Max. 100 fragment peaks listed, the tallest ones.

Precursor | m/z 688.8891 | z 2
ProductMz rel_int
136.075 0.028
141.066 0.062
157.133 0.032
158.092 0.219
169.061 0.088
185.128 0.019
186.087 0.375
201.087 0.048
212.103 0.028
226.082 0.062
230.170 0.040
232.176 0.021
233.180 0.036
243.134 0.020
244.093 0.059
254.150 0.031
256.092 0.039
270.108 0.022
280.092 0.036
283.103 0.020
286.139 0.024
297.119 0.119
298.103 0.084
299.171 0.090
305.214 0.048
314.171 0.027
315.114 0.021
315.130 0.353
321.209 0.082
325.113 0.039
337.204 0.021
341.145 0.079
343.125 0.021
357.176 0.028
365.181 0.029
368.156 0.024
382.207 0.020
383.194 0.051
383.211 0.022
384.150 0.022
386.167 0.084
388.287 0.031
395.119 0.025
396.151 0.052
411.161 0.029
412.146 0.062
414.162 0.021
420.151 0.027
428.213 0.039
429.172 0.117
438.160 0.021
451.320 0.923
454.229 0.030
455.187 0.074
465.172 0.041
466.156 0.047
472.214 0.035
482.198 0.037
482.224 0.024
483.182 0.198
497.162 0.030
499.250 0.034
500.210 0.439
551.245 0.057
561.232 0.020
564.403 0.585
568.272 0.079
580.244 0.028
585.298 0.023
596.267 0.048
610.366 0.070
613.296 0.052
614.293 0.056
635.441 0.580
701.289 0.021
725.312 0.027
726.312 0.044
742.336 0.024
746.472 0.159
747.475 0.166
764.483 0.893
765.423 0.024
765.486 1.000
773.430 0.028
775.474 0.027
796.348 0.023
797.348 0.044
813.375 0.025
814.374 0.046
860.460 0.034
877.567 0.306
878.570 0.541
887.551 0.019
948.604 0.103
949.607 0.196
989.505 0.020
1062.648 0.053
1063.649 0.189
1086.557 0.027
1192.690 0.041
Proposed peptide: NAENAIEALK[+304.2071]
Reliability: very high, 99%
PTMs: a TMTpro tag on K10; Theoretical neutral mass: 1375.7632 Da; Share of listed intensity explained: 61%; Bond coverage: 8 of 9; Observed mass: 1375.764 Da
Peak assignments: 451.320 y1, 764.483 y4, 564.403 y2, 635.441 y3, 500.210 b5, 186.087 b2, 315.130 b3, 877.567 y5, 158.092 a2, 483.182 b5-NH3, 746.472 y4-H2O, 297.119 b3-H2O, 429.172 b4, 948.604 y6, 299.171 internal NAI, 169.061 b2-NH3, 386.167 internal AENA, 298.103 b3-NH3, 412.146 b4-NH3, 226.082 internal EN-H2O, 244.093 internal EN, 1062.648 y7, 613.296 b6, 305.214 cleaved tag, 201.087 internal AE, 596.267 b6-NH3, 428.213 internal ENAI, 482.198 b5-H2O, 472.214 a5, 157.133 internal AI-CO, 411.161 b4-H2O, 314.171 internal AIE, 725.312 b7-NH3, 813.375 b8, 742.336 b7, 585.298 a6, 796.348 b8-NH3, 243.134 internal IE, 185.128 internal AI

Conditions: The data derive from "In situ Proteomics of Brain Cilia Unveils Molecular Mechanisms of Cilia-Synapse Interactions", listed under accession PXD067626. Sample species: Mus musculus. Conditions of this sample: extract: streptavidin-enriched biotinylated proteins; fraction: fraction 2. The enzyme used for digestion was trypsin. Tandem mass spectra were obtained by HCD.